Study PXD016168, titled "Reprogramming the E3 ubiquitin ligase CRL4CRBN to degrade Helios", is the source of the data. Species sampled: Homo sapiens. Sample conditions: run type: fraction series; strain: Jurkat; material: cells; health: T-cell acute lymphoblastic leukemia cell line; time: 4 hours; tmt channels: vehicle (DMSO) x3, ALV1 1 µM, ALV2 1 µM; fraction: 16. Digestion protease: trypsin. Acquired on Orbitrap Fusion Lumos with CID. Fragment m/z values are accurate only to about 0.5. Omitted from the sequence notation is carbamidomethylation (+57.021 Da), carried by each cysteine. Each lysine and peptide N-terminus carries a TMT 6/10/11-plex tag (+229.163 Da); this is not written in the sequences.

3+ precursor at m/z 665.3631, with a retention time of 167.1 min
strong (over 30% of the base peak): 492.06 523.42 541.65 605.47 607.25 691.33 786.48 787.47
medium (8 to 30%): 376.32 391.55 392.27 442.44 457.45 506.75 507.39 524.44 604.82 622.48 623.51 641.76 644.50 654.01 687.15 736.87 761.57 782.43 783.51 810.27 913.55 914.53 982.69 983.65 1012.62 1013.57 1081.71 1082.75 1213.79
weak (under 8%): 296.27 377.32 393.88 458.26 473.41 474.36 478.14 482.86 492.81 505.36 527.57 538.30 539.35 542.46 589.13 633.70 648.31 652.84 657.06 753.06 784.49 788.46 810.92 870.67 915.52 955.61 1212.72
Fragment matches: y1+ at 376.32 | y2+ at 523.42 | y3+ at 622.48 | y4+ at 782.43 | y5+ at 913.55 | y5++ at 457.45 | y6+ at 1012.62 | y6++ at 506.75 | y8++ at 604.82 | b5+ at 786.48 | b6++ at 442.44 | b7+ at 982.69 | b7++ at 492.06 | b8+ at 1081.71 | b8++ at 541.65 | b9+ at 1212.72 | b9++ at 607.25 | b10++ at 687.15 | b11++ at 736.87 | b12++ at 810.27 | y2-H2O+ at 505.36 | b7-H2O++ at 482.86 | y1+ iso1 at 377.32 | y2+ iso1 at 524.44 | y3+ iso1 at 623.51 | y4+ iso1 at 783.51 | b7+ iso1 at 983.65 | y6+ iso1 at 1013.57
Suggested sequence: MPSLQPVVMCVM[+15.9949]K (0.99)
Modified residues: oxidation on M12
Theoretical neutral mass: 1993.0638 Da
Precursor error: +1.8 ppm
Share of listed intensity explained: 63%
Bonds covered: 8 of 12
Protein: Negative elongation factor B (NELFB, Q8WX92)
Residues: 106-118
Order taken from the database: M1-Q5